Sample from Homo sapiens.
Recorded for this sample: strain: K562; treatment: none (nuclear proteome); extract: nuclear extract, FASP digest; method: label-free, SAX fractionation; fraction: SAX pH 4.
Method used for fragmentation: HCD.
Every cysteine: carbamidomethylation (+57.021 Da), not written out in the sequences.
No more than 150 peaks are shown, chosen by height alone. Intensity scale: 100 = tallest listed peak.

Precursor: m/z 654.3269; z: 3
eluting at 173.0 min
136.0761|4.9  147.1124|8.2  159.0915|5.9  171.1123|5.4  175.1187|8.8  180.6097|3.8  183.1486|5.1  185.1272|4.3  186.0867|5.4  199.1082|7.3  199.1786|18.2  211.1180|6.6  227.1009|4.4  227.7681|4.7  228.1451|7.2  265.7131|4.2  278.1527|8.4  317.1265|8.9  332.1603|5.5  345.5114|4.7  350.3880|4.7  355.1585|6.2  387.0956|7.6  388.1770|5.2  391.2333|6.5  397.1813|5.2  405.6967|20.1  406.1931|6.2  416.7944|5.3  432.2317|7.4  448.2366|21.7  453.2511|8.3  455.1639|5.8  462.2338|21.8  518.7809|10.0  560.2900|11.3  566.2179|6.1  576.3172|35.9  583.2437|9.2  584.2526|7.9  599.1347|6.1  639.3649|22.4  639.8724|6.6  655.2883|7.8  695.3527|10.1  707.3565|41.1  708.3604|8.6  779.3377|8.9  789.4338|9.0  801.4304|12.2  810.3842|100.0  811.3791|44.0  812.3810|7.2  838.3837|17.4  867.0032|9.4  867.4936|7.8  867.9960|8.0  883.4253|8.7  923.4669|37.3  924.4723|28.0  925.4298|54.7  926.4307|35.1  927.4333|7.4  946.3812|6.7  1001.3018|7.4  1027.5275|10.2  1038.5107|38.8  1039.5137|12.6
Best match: ARPQGGQDILSMMGQLMK
Probability correct: 0.99
Molecular formula: C81H141N25O25S3 | Theoretical neutral mass: 1959.9693 Da | Error: -5.3 ppm | From protein: RuvB-like 1 (RUVBL1, Q9Y265) | Precursor neutral mass: 1959.959 Da
Explained peaks: {"147.1124": "y1", "278.1527": "y2", "391.2333": "y3", "576.3172": "y5", "707.3565": "y6", "925.4298": "y8", "1038.5107": "y9", "228.1451": "b2", "453.2511": "b4", "695.3527": "b7", "810.3842": "b8", "405.6967": "b8(2+)", "923.4669": "b9", "462.2338": "b9(2+)", "518.7809": "b10(2+)", "211.1180": "b2-17", "397.1813": "b8-17(2+)", "186.0867": "internal QG", "317.1265": "internal MGQ", "332.1603": "internal LSM", "583.2437": "internal PQGGQD", "708.3604": "y6 isotope", "924.4723": "b9 isotope", "926.4307": "y8 isotope", "927.4333": "y8 2nd isotope", "1039.5137": "y9 isotope"}